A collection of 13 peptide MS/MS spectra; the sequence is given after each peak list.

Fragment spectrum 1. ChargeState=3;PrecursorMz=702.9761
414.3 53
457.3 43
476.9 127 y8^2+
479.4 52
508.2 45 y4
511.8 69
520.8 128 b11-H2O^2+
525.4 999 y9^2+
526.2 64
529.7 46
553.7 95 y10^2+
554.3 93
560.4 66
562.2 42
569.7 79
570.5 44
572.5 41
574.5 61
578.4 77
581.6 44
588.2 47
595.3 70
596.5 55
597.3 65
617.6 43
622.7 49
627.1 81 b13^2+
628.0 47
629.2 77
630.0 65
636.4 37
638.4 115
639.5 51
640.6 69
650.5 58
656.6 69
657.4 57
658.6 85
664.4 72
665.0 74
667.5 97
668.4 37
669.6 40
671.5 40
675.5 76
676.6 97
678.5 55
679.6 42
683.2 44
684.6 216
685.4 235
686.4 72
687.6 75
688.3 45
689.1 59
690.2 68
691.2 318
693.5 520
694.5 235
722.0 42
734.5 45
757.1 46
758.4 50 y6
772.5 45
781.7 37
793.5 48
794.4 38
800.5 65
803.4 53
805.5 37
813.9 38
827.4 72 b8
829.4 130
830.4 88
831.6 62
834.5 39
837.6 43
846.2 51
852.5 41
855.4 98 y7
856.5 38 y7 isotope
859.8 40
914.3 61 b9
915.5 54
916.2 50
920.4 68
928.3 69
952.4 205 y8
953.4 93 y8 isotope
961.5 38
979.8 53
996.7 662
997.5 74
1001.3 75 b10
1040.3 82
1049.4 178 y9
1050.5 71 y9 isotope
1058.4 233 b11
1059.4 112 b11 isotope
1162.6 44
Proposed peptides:
1. LAGHTDTMSSGPPPYSSMDR 99%
Formula: C87H135N25O32S2

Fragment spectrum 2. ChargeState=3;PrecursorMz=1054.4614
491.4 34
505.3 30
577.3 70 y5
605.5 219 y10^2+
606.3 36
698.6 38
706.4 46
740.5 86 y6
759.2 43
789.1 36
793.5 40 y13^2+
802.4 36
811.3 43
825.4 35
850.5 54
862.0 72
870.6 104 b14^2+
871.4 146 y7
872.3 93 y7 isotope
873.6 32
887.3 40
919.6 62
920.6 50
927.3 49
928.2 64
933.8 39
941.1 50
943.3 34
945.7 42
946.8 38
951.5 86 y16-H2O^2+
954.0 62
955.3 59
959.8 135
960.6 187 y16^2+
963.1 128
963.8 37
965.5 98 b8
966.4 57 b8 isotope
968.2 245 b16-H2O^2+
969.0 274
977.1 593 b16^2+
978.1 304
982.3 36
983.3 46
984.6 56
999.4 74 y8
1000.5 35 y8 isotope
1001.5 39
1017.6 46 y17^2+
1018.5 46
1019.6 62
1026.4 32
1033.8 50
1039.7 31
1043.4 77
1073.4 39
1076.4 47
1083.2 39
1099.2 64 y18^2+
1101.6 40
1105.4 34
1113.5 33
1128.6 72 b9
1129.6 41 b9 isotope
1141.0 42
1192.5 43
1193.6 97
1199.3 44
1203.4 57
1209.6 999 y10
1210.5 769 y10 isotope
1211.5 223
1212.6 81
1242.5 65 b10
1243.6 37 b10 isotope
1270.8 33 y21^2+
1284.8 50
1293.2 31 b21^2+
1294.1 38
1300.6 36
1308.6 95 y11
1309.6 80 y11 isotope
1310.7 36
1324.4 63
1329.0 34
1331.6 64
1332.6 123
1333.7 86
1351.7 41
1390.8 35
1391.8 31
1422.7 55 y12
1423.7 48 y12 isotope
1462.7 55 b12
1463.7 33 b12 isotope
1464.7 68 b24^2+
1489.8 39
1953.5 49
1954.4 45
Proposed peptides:
1. YSQKDDLDYNGYNYNVPLQMYDNNSK 99%
Formula: C138H197N35O49S

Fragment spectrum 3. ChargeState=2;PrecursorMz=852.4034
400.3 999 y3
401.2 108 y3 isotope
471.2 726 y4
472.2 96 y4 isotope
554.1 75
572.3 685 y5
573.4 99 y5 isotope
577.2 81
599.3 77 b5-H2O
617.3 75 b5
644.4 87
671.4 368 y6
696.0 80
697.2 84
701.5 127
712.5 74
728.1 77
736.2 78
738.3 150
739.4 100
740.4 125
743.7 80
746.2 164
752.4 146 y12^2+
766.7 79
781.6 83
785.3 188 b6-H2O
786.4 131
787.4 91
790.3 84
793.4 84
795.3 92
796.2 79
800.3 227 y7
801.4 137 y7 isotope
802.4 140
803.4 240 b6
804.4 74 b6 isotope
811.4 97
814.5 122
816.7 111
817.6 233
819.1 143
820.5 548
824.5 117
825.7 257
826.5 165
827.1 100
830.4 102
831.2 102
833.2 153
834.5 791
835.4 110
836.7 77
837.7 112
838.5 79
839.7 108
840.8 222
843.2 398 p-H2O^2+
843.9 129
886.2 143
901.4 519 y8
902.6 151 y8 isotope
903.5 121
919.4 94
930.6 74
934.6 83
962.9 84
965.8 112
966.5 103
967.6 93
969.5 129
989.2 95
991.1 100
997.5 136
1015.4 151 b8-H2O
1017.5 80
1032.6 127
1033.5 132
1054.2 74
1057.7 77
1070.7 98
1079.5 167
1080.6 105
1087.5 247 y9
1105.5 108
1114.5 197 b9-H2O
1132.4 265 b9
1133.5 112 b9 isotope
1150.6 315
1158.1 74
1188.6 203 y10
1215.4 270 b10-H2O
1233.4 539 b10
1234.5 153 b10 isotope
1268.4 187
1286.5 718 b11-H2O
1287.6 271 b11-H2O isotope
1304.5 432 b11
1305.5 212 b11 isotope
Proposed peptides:
1. EAWETWTEVTAPQR 99%
Formula: C76H110N20O25

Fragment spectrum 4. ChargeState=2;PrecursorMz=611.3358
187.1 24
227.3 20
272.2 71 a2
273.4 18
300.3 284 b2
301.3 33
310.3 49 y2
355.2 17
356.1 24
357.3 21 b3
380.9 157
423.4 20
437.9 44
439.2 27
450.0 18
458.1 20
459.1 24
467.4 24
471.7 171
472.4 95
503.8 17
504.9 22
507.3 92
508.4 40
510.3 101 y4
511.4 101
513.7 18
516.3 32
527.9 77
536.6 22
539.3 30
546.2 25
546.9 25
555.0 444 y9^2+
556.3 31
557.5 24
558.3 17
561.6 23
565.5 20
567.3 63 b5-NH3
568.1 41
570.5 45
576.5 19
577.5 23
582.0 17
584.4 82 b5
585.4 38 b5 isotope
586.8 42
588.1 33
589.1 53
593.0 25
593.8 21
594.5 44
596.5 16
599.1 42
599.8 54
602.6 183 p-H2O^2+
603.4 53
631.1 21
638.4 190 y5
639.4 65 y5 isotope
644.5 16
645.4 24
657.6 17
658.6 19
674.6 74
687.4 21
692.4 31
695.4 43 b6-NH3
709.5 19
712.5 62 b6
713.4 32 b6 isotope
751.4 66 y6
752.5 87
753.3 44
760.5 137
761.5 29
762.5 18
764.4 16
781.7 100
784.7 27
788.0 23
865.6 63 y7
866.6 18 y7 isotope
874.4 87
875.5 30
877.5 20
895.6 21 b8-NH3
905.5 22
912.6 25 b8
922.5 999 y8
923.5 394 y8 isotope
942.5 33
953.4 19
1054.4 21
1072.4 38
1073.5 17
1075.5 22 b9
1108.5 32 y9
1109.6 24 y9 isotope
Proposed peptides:
1. IWGNIQSIYK 99%
Formula: C58H88N14O15

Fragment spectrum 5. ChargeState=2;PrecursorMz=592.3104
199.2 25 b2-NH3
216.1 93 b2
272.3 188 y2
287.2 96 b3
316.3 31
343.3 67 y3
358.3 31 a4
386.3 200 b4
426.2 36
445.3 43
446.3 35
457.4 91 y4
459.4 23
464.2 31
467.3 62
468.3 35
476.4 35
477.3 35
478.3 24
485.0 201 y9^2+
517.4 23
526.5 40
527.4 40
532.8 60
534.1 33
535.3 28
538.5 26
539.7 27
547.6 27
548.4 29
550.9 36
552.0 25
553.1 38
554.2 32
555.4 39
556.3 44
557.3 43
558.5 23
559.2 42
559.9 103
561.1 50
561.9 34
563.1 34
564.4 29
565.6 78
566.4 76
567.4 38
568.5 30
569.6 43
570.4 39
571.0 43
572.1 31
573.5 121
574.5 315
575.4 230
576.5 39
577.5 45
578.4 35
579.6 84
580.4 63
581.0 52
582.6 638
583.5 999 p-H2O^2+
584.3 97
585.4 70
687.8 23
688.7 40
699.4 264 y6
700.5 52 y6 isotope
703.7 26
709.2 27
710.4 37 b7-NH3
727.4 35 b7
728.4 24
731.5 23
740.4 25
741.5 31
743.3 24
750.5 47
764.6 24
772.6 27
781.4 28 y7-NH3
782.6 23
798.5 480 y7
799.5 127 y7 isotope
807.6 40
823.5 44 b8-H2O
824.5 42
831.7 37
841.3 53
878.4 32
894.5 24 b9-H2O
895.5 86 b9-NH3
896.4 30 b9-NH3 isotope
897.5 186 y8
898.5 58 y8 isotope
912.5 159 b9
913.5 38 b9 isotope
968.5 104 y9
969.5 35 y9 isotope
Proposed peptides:
1. NTAVVNQNAPR 99%
Formula: C48H82N18O17

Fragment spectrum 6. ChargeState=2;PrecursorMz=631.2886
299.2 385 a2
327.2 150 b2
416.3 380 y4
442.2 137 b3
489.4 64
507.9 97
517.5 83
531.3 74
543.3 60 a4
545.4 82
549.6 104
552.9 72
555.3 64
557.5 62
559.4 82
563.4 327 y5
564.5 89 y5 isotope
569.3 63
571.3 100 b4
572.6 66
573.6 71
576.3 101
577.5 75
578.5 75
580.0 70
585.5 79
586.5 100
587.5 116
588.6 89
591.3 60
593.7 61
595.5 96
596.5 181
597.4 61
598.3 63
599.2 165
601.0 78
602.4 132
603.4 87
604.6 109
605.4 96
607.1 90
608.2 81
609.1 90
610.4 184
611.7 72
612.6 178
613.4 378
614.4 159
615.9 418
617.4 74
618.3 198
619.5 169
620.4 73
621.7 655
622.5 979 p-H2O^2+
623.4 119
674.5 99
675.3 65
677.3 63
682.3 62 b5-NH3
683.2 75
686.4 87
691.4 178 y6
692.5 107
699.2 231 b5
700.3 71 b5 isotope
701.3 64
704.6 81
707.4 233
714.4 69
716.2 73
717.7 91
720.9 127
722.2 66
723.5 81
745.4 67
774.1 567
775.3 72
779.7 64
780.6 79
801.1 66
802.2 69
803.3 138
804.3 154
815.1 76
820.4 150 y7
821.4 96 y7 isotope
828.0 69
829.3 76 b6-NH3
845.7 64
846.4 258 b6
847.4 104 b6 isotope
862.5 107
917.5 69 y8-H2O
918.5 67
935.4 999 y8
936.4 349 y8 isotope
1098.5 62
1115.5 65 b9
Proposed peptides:
1. YYDEQFPTAK 99%
Formula: C59H80N12O19

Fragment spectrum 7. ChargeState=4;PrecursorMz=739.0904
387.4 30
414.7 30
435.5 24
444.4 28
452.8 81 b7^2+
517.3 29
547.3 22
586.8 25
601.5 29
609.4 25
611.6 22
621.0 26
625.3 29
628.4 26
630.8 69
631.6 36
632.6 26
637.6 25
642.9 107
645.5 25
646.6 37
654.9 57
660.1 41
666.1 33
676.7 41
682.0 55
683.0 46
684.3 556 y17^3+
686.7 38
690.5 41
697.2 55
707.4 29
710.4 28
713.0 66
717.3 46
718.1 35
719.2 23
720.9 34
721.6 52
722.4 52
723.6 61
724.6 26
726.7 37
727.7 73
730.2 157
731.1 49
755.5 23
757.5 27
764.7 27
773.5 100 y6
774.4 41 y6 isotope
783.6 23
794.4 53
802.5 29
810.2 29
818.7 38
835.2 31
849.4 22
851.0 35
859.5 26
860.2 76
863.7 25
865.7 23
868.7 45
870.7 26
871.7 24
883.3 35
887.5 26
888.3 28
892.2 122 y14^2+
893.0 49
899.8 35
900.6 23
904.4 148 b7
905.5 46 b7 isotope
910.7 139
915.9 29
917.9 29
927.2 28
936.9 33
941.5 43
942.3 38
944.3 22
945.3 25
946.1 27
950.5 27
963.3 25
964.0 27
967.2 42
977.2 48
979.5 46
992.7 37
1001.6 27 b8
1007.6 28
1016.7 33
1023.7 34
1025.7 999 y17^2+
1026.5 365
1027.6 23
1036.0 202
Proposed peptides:
1. DHYTQQMPAVFQQMQSMEENRINK 99%
Formula: C124H193N37O41S3

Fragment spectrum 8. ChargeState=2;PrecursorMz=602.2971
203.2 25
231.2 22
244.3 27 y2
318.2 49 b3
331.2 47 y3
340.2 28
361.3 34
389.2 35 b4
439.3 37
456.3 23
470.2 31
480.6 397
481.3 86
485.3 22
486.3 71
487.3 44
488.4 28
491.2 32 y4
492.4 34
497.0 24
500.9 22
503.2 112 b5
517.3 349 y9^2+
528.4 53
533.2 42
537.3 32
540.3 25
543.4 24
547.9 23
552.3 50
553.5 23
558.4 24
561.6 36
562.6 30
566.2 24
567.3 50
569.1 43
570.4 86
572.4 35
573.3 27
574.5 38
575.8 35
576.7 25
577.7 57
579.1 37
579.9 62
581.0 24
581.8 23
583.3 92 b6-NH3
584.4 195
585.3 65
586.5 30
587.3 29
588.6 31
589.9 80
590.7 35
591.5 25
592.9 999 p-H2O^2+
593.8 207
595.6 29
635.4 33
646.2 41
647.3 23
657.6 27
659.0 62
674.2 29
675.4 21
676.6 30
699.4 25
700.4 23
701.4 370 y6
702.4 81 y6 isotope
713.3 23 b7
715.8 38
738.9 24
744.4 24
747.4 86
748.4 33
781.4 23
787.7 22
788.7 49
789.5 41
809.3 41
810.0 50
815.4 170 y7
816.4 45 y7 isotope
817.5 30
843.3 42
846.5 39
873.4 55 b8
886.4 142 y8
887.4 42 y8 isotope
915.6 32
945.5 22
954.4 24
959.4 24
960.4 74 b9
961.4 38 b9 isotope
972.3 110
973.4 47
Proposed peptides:
1. GLM[+15.9949]ANPIC[+57.0215]SPK 99%
Formula: C50H86N14O16S2

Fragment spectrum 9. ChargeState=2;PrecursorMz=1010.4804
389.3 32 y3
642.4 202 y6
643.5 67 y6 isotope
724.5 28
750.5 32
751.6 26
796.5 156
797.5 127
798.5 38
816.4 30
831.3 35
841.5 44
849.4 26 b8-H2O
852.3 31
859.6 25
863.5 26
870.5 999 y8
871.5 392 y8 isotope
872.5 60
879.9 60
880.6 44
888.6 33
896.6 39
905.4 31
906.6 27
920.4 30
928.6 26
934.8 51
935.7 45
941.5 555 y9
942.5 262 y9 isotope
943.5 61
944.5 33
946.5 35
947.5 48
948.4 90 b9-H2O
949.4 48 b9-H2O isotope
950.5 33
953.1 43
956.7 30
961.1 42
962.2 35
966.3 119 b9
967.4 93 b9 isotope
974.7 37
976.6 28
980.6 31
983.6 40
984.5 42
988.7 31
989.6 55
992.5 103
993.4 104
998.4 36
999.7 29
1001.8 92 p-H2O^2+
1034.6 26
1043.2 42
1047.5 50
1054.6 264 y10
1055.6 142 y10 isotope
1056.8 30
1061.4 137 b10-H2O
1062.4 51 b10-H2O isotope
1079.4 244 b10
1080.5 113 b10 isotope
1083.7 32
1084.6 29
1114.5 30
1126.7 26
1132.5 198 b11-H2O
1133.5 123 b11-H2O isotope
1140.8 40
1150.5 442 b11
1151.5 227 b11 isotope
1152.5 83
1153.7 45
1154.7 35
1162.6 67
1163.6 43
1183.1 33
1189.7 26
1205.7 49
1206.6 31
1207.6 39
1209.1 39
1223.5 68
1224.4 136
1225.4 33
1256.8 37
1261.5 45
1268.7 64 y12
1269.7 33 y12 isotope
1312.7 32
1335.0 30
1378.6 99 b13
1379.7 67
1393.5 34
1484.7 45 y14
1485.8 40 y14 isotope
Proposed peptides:
1. DESGFSEDVLAPMPGVIEK 99%
Formula: C88H138N20O32S

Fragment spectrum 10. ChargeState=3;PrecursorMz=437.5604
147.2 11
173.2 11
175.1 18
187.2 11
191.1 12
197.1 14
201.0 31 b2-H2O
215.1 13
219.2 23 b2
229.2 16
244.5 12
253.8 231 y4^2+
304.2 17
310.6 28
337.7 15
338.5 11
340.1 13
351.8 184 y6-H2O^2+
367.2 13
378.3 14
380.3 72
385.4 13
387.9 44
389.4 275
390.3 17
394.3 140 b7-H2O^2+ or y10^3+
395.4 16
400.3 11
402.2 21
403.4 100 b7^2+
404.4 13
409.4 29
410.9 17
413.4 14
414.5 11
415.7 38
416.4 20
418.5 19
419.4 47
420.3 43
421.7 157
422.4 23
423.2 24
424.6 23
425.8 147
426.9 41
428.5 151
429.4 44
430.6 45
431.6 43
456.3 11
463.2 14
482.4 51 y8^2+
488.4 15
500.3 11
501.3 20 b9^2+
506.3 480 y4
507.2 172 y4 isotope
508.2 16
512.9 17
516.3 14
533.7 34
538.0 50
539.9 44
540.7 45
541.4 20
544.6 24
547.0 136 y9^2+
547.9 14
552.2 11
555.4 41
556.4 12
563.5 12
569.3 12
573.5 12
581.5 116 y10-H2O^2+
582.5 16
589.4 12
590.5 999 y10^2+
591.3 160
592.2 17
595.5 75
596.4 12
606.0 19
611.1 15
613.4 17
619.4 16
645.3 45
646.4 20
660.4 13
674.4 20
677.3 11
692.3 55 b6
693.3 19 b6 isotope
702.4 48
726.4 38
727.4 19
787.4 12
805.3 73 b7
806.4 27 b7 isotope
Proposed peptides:
1. MSEDKTIPVYK 99%
Formula: C58H95N13O19S

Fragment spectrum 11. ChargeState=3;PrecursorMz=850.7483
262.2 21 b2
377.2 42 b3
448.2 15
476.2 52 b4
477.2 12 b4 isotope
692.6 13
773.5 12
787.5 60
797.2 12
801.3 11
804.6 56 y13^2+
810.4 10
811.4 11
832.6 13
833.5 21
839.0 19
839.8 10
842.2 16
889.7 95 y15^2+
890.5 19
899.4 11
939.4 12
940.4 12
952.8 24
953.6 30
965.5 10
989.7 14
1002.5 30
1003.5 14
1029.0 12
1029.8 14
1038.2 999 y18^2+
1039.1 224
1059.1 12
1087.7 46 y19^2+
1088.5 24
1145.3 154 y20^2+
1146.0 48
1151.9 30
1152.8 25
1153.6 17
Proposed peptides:
1. NFDVPSLGIPSVEEFHAIYC[+57.0215]QK 90%
Formula: C116H172N28O35S

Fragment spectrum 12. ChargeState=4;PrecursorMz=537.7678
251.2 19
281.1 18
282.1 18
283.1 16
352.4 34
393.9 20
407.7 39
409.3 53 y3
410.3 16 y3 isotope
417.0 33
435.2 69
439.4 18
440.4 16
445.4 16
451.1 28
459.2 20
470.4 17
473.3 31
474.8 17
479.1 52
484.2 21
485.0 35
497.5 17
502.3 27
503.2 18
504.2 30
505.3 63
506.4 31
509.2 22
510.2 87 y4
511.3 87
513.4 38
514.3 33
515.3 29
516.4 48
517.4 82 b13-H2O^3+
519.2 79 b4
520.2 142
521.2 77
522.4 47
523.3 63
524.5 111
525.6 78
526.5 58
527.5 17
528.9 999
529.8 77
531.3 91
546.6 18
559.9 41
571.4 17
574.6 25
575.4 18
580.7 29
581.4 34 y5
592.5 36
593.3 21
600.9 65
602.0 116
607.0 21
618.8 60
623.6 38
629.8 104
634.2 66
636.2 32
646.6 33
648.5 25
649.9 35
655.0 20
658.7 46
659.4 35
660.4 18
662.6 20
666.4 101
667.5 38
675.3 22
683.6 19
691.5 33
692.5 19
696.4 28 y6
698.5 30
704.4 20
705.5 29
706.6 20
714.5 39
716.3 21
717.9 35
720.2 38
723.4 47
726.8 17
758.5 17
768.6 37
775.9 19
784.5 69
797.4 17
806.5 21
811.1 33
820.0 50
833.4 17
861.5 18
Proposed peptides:
1. NKFEPSELKYTDDATVYK 99%
Formula: C97H146N22O33

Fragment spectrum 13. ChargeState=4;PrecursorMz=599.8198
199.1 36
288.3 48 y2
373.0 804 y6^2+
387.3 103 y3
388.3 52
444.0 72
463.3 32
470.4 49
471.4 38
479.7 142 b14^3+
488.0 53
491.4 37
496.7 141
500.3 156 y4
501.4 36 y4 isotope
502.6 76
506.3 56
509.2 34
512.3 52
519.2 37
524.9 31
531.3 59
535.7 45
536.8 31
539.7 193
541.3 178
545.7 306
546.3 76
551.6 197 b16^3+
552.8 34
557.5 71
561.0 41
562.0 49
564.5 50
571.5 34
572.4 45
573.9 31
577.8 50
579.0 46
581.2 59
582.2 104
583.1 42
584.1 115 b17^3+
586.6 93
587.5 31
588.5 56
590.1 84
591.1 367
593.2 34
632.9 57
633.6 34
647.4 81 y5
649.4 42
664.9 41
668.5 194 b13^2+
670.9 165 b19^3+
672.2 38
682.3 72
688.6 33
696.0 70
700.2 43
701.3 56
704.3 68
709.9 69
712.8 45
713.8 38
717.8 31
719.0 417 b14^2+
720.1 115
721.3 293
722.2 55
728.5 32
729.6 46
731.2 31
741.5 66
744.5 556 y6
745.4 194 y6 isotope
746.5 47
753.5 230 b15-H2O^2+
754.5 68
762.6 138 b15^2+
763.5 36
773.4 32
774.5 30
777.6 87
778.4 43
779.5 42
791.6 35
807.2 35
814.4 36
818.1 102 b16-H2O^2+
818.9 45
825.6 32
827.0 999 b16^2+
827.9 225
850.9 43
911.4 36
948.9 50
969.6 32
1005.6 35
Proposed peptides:
1. ATVHGERPGETSITSEPFLVLR 99%
Formula: C105H170N30O34

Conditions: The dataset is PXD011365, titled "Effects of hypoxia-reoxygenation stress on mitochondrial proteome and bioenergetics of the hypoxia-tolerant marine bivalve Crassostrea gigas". Sample source (organism): Magallana gigas. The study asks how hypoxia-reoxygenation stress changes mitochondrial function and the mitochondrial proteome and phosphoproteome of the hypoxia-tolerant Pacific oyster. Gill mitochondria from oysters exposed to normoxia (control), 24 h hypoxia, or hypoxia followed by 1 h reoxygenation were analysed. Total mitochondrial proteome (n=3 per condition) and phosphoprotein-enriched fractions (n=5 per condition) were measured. The proteins were cleaved with trypsin. The fragment scans are low resolution (about ±0.5 m/z).